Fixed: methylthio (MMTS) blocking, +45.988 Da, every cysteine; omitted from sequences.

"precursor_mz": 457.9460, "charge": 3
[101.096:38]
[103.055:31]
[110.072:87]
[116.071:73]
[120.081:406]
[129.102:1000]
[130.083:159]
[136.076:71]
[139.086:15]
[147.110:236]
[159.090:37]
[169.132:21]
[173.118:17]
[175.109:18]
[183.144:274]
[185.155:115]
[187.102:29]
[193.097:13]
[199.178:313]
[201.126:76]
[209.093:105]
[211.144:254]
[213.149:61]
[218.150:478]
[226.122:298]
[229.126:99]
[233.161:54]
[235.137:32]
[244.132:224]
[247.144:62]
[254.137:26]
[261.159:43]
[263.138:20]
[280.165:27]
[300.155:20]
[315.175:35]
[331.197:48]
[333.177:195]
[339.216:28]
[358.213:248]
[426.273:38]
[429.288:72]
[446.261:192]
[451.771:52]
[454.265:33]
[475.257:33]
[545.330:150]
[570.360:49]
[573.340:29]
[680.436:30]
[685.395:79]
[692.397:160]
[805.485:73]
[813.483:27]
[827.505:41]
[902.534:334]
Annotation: {"129.102": "y1-18", "218.150": "y2", "120.081": "imm(F)", "902.534": "y8", "199.178": "a2", "211.144": "internal PL", "358.213": "internal PLF", "147.110": "y1", "333.177": "y3", "446.261": "y4", "692.397": "y6", "545.330": "y5", "685.395": "internal PLFVID", "201.126": "y2-17", "805.485": "y7", "247.144": "internal FV", "451.771": "y8(2+)", "261.159": "internal LF", "827.505": "b7", "475.257": "internal FVID", "454.265": "internal LDKP", "680.436": "b6", "300.155": "internal IDA"}
Top candidate: LLDKPLFVIDAK (prob. 99%)
Modified residues: none; Chemical formula: C66H110N14O17; Bonds covered: 8 of 11; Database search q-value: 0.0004; Measured neutral mass: 1370.816 Da; Residues the ladder does not order: L1-K4

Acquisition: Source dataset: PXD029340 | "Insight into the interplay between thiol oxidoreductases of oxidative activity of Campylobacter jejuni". This sample is of Campylobacter jejuni subsp. jejuni 81116 origin. The sample: strain: 81116; genome: CP000814; material: cells; extract: periplasmic proteins (osmotic shock, TCA precipitation); medium: BHI with 5% fetal bovine serum; time: 16-18 h; setting: microaerobic, 37 °C. Protease: trypsin. The instrument was Q Exactive.